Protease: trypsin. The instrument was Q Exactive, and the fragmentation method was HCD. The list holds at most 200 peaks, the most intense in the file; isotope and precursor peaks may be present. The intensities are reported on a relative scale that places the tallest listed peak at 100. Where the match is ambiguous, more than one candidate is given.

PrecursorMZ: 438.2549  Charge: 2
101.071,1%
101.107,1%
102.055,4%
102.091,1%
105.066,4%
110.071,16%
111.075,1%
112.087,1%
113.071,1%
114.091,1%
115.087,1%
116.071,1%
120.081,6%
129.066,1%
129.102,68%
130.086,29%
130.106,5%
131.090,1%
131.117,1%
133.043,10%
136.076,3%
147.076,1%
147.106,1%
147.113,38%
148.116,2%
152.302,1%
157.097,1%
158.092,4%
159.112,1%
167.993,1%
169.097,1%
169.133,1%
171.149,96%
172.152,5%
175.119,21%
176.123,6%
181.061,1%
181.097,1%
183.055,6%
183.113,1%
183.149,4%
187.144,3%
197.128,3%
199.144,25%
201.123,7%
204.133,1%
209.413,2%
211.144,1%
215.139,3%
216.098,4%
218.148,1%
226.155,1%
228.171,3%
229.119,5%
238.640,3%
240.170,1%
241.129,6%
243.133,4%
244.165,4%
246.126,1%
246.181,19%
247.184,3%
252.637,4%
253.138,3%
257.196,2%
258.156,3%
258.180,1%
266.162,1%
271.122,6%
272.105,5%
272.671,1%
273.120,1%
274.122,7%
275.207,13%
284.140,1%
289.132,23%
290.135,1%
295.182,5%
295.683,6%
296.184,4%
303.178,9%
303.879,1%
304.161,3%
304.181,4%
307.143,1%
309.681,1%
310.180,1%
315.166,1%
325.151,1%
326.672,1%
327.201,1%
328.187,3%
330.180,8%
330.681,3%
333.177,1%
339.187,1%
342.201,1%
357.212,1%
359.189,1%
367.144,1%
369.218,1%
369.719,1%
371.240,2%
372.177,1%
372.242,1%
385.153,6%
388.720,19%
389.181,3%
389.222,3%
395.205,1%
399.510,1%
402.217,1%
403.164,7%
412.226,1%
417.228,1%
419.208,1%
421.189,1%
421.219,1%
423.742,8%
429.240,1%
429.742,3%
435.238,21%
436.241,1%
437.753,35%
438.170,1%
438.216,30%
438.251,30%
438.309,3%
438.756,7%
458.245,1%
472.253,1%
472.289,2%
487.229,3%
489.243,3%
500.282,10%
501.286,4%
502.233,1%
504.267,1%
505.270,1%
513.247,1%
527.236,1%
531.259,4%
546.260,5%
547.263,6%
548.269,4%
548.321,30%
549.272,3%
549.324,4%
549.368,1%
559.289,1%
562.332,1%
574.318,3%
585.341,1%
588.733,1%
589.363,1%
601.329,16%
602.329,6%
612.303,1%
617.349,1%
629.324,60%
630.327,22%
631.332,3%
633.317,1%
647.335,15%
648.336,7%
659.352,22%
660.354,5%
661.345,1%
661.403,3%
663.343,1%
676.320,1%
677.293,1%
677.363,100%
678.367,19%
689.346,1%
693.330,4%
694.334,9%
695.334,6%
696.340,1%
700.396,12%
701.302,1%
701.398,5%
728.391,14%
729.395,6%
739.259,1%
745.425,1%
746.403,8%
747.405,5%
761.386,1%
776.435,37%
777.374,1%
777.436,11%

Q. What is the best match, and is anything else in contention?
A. VVELC[Carbamidomethyl]KK, 0.99

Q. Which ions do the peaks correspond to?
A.
immonium K: 101.107
immonium E: 102.055
y1-H2O+: 129.102
y1-NH3+: 130.086
y1-H2O+ iso1: 130.106
y1-NH3+ iso1: 131.090
immonium C(cam): 133.043
y1+: 147.113
y1+ iso1: 148.116
a2+: 171.149
a2+ iso1: 172.152
b2+: 199.144
internal-VE-CO: 201.123
internal-EL-CO: 215.139
internal-VE: 229.119
internal-EL: 243.133
internal-LC[Carbamidomethyl]-CO: 246.126
y2-H2O+: 257.196
y2-NH3+: 258.180
internal-LC[Carbamidomethyl]: 274.122
y2+: 275.207
internal-C[Carbamidomethyl]K: 289.132
internal-C[Carbamidomethyl]K iso1: 290.135
b3+: 328.187
y5-H2O++: 330.180
y5-H2O++ iso1: 330.681
y5++: 339.187
internal-VEL: 342.201
internal-ELC[Carbamidomethyl]-H2O: 385.153
y6++: 388.720
y6++ iso1: 389.222
internal-LC[Carbamidomethyl]K: 402.217
internal-ELC[Carbamidomethyl]: 403.164
y3-H2O+: 417.228
precursor-NH3++: 429.742
y3+: 435.238
y3+ iso1: 436.241
precursor++: 438.251
precursor++ iso1: 438.756
internal-VELC[Carbamidomethyl]: 502.233
internal-ELC[Carbamidomethyl]K: 531.259
y4+: 548.321
y4+ iso1: 549.324
y5-H2O+: 659.352
y5-H2O+ iso1: 660.354
y5+: 677.363
y5+ iso1: 678.367
y6+: 776.435
y6+ iso1: 777.436

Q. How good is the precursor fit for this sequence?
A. Expected m/z 438.2546; deviation +0.7 ppm.

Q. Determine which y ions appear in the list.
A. y1, y2, y3, y4, y5 and y6.

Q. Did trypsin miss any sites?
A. 1 missed: after K6.